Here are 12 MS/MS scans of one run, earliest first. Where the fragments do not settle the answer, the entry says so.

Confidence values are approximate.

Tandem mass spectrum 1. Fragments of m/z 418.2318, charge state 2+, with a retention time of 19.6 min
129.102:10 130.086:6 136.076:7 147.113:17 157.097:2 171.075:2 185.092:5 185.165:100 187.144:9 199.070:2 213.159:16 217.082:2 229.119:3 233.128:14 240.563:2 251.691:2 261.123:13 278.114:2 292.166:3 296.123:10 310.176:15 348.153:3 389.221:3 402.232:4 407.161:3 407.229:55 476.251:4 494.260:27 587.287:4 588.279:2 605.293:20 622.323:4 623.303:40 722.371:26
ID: LVESPYK (confident)
Identified fragments:
m/z 147.113: y1 +K
m/z 310.176: y2 +Y
m/z 407.229: y3 +P
m/z 494.260: y4 +S
m/z 623.303: y5 +E
m/z 722.371: y6 +V
m/z 213.159: b2 +LV
m/z 129.102: y1-H2O
m/z 130.086: y1-NH3
m/z 292.166: y2-H2O
m/z 389.221: y3-H2O
m/z 476.251: y4-H2O
m/z 605.293: y5-H2O
m/z 185.165: a2
m/z 157.097: internal SP-CO
m/z 185.092: internal SP
m/z 199.070: internal ES-H2O
m/z 217.082: internal ES
m/z 229.119: internal VE
m/z 233.128: internal PY-CO
m/z 261.123: internal PY
m/z 348.153: internal SPY
m/z 136.076: immonium Y

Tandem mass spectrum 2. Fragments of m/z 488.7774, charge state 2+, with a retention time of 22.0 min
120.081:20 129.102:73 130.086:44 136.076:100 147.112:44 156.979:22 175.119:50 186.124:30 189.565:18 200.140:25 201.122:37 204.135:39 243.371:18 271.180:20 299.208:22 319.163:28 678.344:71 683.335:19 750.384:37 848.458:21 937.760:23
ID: KGIPYVDGK (probable)
Identified fragments:
m/z 147.112: y1 +K
m/z 204.135: y2 +G
m/z 319.163: y3 +D
m/z 678.344: y6 +PYV
m/z 848.458: y8 +GI
m/z 186.124: b2 +KG
m/z 299.208: b3 +I
m/z 129.102: y1-H2O
m/z 130.086: y1-NH3
m/z 136.076: immonium Y

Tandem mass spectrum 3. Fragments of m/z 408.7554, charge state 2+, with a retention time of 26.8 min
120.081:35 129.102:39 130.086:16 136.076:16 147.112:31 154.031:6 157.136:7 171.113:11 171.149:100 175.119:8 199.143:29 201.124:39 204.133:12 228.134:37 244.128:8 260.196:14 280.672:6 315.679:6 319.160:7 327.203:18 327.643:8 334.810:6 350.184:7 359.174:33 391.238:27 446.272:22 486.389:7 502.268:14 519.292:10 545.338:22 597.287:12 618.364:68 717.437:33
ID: VVVQMLK (confident)
Identified fragments:
m/z 147.112: y1 +K
m/z 260.196: y2 +L
m/z 391.238: y3 +M
m/z 519.292: y4 +Q
m/z 618.364: y5 +V
m/z 717.437: y6 +V
m/z 199.143: b2 +VV
m/z 129.102: y1-H2O
m/z 130.086: y1-NH3
m/z 502.268: y4-NH3
m/z 171.149: a2
m/z 228.134: internal VQ
m/z 327.203: internal VVQ
m/z 359.174: internal VQM

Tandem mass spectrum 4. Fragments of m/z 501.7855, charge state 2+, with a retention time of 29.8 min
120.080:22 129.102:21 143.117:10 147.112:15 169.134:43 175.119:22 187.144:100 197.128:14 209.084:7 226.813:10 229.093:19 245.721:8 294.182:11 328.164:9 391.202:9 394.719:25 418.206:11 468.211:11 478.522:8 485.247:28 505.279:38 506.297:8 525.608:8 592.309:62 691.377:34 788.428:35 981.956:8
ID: TLPVSPNFK (confident)
Identified fragments:
m/z 147.112: y1 +K
m/z 294.182: y2 +F
m/z 505.279: y4 +PN
m/z 592.309: y5 +S
m/z 691.377: y6 +V
m/z 788.428: y7 +P
m/z 394.719: y7 2+
m/z 129.102: y1-H2O
m/z 391.202: y3-NH3
m/z 197.128: b2-H2O
m/z 187.144: a2
m/z 120.080: immonium F

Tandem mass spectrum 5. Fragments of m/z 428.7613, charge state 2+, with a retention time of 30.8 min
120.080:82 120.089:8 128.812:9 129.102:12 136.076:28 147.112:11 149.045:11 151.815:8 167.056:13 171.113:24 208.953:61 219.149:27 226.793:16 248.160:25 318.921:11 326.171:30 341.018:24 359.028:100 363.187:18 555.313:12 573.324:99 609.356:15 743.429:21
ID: IGIPIDTK (probable)
Identified fragments:
m/z 147.112: y1 +K
m/z 248.160: y2 +T
m/z 363.187: y3 +D
m/z 573.324: y5 +PI
m/z 743.429: y7 +GI
m/z 171.113: b2 +IG
m/z 609.356: b6
m/z 129.102: y1-H2O
m/z 555.313: y5-H2O
m/z 326.171: internal PID

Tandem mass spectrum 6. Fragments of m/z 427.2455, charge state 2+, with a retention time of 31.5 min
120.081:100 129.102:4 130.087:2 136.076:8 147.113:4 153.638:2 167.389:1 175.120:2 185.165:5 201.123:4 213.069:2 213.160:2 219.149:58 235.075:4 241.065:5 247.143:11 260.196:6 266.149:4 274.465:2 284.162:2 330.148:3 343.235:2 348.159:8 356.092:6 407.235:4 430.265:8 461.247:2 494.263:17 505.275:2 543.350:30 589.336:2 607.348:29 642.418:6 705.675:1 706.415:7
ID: FVISM[+15.9949]IK (probable)
Identified fragments:
m/z 147.113: y1 +K
m/z 260.196: y2 +I
m/z 407.235: y3 +M[+15.9949]
m/z 494.263: y4 +S
m/z 607.348: y5 +I
m/z 706.415: y6 +V
m/z 247.143: b2 +FV
m/z 129.102: y1-H2O
m/z 130.087: y1-NH3
m/z 343.235: y3-CH4SO
m/z 430.265: y4-CH4SO
m/z 543.350: y5-CH4SO
m/z 589.336: y5-H2O
m/z 642.418: y6-CH4SO
m/z 219.149: a2
m/z 185.165: internal VI-CO
m/z 201.123: internal IS
m/z 213.160: internal VI
m/z 235.075: internal SM[+15.9949]
m/z 330.148: internal ISM[+15.9949]-H2O
m/z 348.159: internal ISM[+15.9949]
m/z 120.081: immonium F

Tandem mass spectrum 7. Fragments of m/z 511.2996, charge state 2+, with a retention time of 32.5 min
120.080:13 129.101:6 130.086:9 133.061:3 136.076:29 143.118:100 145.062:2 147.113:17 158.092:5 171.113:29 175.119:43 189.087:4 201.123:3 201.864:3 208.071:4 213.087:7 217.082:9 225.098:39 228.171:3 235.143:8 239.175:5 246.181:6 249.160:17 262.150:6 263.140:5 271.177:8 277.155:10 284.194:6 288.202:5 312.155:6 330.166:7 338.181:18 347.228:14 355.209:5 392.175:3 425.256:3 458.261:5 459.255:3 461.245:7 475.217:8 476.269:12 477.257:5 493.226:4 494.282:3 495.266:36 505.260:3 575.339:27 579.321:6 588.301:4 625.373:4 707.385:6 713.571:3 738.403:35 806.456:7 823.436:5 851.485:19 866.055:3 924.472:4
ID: GILYVETVK (confident)
Identified fragments:
m/z 147.113: y1 +K
m/z 246.181: y2 +V
m/z 347.228: y3 +T
m/z 476.269: y4 +E
m/z 575.339: y5 +V
m/z 738.403: y6 +Y
m/z 851.485: y7 +L
m/z 171.113: b2 +GI
m/z 284.194: b3 +L
m/z 129.101: y1-H2O
m/z 130.086: y1-NH3
m/z 228.171: y2-H2O
m/z 458.261: y4-H2O
m/z 143.118: a2
m/z 201.123: internal TV
m/z 235.143: internal YV-CO
m/z 249.160: internal LY-CO
m/z 263.140: internal YV
m/z 277.155: internal LY
m/z 312.155: internal VET-H2O
m/z 330.166: internal VET
m/z 493.226: internal YVET
m/z 136.076: immonium Y

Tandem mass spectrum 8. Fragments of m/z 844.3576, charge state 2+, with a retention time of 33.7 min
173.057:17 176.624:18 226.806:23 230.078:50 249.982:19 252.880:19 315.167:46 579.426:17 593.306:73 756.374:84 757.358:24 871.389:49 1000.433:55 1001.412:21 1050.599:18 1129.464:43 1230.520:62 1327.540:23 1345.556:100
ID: NDLESFSGC[+57.0215]LDGM[+15.9949]AR (possible)
Identified fragments:
m/z 1129.464: y10
m/z 1345.556: y12 +ES
m/z 230.078: b2 +ND
m/z 1327.540: y12-H2O
m/z 315.167: a3

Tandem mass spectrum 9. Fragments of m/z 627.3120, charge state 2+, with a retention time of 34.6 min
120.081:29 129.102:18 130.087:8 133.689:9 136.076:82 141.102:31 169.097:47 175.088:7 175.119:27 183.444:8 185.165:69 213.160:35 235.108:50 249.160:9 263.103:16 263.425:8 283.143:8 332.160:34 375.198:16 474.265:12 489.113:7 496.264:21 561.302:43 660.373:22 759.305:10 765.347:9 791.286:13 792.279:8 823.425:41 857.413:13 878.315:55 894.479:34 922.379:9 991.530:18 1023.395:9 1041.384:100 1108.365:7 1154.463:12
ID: DFPAYVSVGNGK (confident)
Identified fragments:
m/z 375.198: y4
m/z 474.265: y5 +V
m/z 561.302: y6 +S
m/z 660.373: y7 +V
m/z 823.425: y8 +Y
m/z 894.479: y9 +A
m/z 991.530: y10 +P
m/z 496.264: y10 2+
m/z 263.103: b2 +DF
m/z 129.102: y1-H2O
m/z 130.087: y1-NH3
m/z 235.108: a2
m/z 332.160: a3
m/z 141.102: internal PA-CO
m/z 169.097: internal PA
m/z 120.081: immonium F
m/z 136.076: immonium Y

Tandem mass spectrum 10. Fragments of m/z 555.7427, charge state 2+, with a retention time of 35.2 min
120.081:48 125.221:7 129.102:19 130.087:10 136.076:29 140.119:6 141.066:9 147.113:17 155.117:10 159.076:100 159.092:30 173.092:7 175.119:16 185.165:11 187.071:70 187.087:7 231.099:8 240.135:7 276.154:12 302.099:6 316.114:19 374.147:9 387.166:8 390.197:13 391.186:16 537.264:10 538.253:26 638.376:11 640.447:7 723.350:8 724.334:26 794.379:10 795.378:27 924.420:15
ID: no confident match

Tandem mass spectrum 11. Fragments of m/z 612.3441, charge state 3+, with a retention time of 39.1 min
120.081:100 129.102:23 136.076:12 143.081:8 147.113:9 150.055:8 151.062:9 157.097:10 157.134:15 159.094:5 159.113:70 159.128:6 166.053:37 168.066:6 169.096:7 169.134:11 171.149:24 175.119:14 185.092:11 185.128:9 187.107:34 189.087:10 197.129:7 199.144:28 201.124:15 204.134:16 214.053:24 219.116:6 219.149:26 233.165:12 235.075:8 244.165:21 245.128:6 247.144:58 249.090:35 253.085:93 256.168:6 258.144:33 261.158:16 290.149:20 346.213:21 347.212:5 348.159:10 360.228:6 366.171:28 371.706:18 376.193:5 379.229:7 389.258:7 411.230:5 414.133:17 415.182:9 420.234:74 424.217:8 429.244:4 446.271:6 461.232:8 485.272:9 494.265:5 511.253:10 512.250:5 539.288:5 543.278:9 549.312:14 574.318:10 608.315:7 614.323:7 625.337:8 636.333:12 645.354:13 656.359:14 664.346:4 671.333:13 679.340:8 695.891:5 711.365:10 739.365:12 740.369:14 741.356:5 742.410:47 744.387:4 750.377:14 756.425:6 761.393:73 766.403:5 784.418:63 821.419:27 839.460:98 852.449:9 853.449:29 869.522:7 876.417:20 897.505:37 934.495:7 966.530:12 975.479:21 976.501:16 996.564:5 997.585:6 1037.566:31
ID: AGLKDEGLIVPPALGAEGK (confident)
Identified fragments:
m/z 147.113: y1 +K
m/z 204.134: y2 +G
m/z 461.232: y5 +GAE
m/z 574.318: y6 +L
m/z 645.354: y7 +A
m/z 742.410: y8 +P
m/z 371.706: y8 2+
m/z 839.460: y9 +P
m/z 420.234: y9 2+
m/z 485.272: b5
m/z 614.323: b6 +E
m/z 671.333: b7 +G
m/z 784.418: b8 +L
m/z 897.505: b9 +I
m/z 996.564: b10 +V
m/z 129.102: y1-H2O
m/z 187.107: y2-NH3
m/z 411.230: y9-H2O 2+
m/z 766.403: b8-H2O
m/z 756.425: a8
m/z 415.182: internal DEGL

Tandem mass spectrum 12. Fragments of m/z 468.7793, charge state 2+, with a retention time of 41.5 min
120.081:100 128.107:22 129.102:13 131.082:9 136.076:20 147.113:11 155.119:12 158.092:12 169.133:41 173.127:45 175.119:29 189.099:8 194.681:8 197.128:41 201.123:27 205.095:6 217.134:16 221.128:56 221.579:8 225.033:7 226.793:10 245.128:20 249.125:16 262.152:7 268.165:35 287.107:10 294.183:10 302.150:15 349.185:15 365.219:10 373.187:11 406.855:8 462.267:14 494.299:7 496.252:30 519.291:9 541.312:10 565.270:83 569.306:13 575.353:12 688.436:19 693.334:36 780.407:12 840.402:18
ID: TFIISLSR (probable)
Identified fragments:
m/z 175.119: y1 +R
m/z 262.152: y2 +S
m/z 462.267: y4 +SL
m/z 575.353: y5 +I
m/z 688.436: y6 +I
m/z 249.125: b2 +TF
m/z 158.092: y1-NH3
m/z 245.128: y2-NH3
m/z 221.128: a2
m/z 120.081: immonium F

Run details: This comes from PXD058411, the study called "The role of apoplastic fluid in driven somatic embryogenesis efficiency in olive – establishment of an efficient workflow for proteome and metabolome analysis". The sample was obtained from Olea europaea subsp. europaea. Sample details: strain: cultivar Galega vulgar, embryogenic line; material: conditioned culture medium (secretome). Peptides were generated by digestion with trypsin. Note that the instrument was Orbitrap Exploris 240.